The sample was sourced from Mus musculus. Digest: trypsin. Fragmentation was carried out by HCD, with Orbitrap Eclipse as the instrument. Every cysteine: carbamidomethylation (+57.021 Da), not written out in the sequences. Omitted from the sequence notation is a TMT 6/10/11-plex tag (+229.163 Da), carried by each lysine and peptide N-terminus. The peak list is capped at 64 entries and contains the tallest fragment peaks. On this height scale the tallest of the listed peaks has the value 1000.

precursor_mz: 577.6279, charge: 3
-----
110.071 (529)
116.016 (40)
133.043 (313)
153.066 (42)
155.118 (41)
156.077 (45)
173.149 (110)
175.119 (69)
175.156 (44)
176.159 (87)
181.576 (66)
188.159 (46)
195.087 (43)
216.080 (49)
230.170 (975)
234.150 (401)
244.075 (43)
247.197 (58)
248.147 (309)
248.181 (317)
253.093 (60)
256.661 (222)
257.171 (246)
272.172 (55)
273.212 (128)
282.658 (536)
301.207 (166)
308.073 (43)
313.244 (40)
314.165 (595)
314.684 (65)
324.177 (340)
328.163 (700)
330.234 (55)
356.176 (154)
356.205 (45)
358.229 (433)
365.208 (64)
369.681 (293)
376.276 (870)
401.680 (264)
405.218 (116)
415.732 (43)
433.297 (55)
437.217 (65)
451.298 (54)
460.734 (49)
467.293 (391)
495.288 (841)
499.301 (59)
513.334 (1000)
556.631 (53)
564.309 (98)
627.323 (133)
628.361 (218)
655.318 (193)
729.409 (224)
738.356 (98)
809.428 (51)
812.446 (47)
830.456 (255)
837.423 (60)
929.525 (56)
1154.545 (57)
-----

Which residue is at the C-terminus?
It is lysine (K).

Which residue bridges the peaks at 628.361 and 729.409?
Between the peaks lies a gap of 101.048, matching threonine (T), for which the residue mass is 101.048.

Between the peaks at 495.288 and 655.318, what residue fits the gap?
The difference is 160.030, which corresponds to cysteine (C) with carbamidomethylation, residue mass 160.031.

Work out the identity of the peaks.
110.071: imm H | 133.043: imm C(cam) | 195.087: int GH | 230.170: intact tag | 248.147: b3(2+) | 253.093: int DH | 257.171: y2(2+) | 273.212: a1 | 301.207: b1 | 308.073: int CM(ox) | 314.684: y3(2+) | 328.163: b4(2+) | 330.234: a2 | 356.205: y4-H2O(2+) | 358.229: b2 | 365.208: y4(2+) | 376.276: y1 | 401.680: b5(2+) | 415.732: y5(2+) | 467.293: a3 | 495.288: b3 | 513.334: y2 | 627.323: a4 | 628.361: y3 | 655.318: b4 | 729.409: y4 | 738.356: b5-CH4SO | 812.446: y5-H2O | 830.456: y5 | 837.423: b6-CH4SO | 929.525: y6 | 1154.545: b9-CH4SO

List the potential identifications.
* AGHCM(ox)VTTDHK 99%

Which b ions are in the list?
b1, b2, b3, b4 and b5.

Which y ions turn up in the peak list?
y1, y2, y3, y4, y5 and y6.

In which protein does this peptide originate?
Trafficking protein particle complex subunit 10 (Trappc10, Q3TLI0), residues 912 to 922.

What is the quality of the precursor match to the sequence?
Taking 577.6288 as the calculated m/z, the error equals -1.5 ppm.